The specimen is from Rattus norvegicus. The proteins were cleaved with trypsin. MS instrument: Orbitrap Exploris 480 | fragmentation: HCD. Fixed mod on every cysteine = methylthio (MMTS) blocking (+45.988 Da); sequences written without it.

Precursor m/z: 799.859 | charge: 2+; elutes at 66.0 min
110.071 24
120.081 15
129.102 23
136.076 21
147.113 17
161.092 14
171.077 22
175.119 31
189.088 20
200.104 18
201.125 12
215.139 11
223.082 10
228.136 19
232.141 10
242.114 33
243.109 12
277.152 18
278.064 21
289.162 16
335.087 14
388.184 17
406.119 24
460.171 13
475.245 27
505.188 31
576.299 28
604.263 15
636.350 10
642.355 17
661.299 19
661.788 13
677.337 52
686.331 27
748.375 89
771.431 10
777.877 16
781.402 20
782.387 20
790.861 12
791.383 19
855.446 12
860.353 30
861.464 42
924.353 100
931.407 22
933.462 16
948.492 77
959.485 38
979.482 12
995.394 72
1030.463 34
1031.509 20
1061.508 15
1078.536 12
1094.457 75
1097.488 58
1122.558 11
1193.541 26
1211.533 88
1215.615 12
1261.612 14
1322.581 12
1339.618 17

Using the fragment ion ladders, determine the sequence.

The precursor sits at m/z 799.859 with charge 2+, so the neutral mass is 1597.703 Da.

y ladder (C-terminus first), start = water + proton (19.018):
y1 175.119: +156.101 = R
y2 289.162: +114.043 = N
y3 475.245: +186.083 = W
y5 677.337: +202.092 = a gap consistent with A + M, or T + T
y6 748.375: +71.038 = A
y7 861.464: +113.089 = L/I
y8 948.492: +87.028 = S
y9 1097.488: +148.996 = C(+45.99)
y10 1211.533: +114.045 = N
Difference between MH+ and the last y ion: 387.18 = unidentified residues

From a start of one proton (1.007), the b ions read from the N-terminal end:
b2 189.088: +188.081 = a gap consistent with G + M, or S + T
b4 388.184: +199.096 = a gap consistent with A + Q

So far the sequence reads [188.081][199.096]NCSLA[202.092]WNR, with masses in place of the unread parts. L stands for leucine or isoleucine, which have the same mass.

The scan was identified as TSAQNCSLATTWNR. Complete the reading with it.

TS weighs 188.080, for the gap of 188.081.
AQ weighs 199.096, for the gap of 199.096.
TT weighs 202.095, for the gap of 202.092.
Its calculated mass is 1597.698 Da, and the precursor gives 1597.703.

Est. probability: 99%
Marked peaks:
y1	175.119
y2	289.162
y3	475.245
y5	677.337
y6	748.375
y7	861.464
y8	948.492
y9	1097.488
y10	1211.533
b2	189.088
b4	388.184
y11-H2O(2+)	661.299
y11-NH3(2+)	661.788
b2-H2O	171.077
b3-H2O	242.114
a2	161.092
int(AQ)	200.104
int(SL)	201.125
int(QN)	243.109